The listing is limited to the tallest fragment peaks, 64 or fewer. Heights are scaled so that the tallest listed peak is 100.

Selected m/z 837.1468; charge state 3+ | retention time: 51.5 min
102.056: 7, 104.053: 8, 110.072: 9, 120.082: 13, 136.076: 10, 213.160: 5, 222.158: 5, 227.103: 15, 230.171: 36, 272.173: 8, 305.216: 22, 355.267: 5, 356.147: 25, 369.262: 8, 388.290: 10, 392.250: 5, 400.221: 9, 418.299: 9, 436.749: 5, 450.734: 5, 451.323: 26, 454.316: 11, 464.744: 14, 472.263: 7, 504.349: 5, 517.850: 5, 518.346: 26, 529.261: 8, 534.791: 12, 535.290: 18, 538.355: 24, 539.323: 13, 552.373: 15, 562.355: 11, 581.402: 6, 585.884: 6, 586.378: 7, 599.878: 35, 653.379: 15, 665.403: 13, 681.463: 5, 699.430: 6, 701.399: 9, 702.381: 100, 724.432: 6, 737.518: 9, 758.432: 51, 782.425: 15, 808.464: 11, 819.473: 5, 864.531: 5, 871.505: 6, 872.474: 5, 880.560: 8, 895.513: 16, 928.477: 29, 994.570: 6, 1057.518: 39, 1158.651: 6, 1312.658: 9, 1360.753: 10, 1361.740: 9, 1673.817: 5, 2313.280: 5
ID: [+304.2071]-K[+304.2071]VAQYMADVLEDSK[+304.2071]
Certainty: 99%
Molecular formula: C93[13C]21H188N20[15N]6O33S | Theoretical neutral mass: 2508.4079 Da | Mass error: +4.2 ppm | Organism: Mus musculus | Observed mass: 2508.419 Da | Order not fixed by the main ion series: V2-A3, A7-D8
Ion assignments: 451.323 = y1+, 538.355 = y2+, 653.379 = y3+, 782.425 = y4+, 895.513 = y5+, 994.570 = y6+, 737.518 = b1+, 369.262 = b1++, 454.316 = b3++, 518.346 = b4++, 599.878 = b5++, 665.403 = b6++, 758.432 = b8++, 102.056 = Imm-E, 104.053 = Imm-M, 136.076 = Imm-Y, 305.216 = whole tag

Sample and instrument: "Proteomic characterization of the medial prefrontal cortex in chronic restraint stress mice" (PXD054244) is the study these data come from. This sample is of Mus musculus origin. Recorded for this sample: material: medial prefrontal cortex. The proteins underwent trypsin digestion. Measurements were performed with Orbitrap Fusion Lumos as the instrument.